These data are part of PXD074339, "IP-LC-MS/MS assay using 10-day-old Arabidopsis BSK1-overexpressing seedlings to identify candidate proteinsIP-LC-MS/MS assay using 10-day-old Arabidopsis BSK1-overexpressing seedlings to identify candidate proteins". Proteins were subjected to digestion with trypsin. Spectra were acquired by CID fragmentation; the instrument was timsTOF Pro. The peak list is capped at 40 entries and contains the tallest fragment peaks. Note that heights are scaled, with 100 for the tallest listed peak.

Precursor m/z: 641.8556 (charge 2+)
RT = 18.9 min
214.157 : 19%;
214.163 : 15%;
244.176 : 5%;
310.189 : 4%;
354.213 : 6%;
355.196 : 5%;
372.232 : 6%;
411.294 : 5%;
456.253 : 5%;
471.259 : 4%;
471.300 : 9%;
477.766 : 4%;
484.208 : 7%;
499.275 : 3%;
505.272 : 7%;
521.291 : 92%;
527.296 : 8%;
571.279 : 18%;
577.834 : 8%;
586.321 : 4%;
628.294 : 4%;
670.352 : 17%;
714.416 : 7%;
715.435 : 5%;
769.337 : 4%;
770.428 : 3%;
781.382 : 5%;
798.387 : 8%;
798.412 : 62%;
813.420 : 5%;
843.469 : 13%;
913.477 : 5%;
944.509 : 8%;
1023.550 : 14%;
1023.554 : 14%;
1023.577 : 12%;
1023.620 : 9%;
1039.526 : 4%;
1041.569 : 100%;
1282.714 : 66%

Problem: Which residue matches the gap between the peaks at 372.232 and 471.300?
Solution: The gap amounts to 99.068; the matching residue is valine (V) at residue mass 99.068.

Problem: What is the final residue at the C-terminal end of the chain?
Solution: It is lysine (K).

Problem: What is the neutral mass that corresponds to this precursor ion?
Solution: It comes to 1281.697 Da, via (m/z − 1.00728) × 2.

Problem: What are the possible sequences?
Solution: [+57.0215]-ALPTEKDVQPK
ID confidence: probable, 85%
Close rivals: another sequence or form, unlikely, 15%

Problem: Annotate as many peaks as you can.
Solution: a2 (214.157); y3-NH3 (355.196); y3 (372.232); b8++ (456.253); KDVQ internal (471.259); y4 (471.300); y9++ (521.291); PTEKD internal (571.279); y10++ (577.834); y5 (586.321); PTEKDV internal (670.352); y6 (714.416); y7 (843.469); y8 (944.509); y9-H2O (1023.550); y9 (1041.569); p (1282.714)

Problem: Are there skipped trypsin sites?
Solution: Cleavage did not occur after K6; the total is 1.

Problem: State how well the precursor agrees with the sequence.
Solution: Since the calculated m/z is 641.8537, the error works out to +2.9 ppm.

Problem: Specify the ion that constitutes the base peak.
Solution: The m/z 1041.569 peak is y9, meaning the last 9 residues (PTEKDVQPK), charge 1+.

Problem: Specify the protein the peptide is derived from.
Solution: Large ribosomal subunit protein eL20y (RPL18AB, P51418), residues 15 to 25 (not unique: other genes encoding it, 2).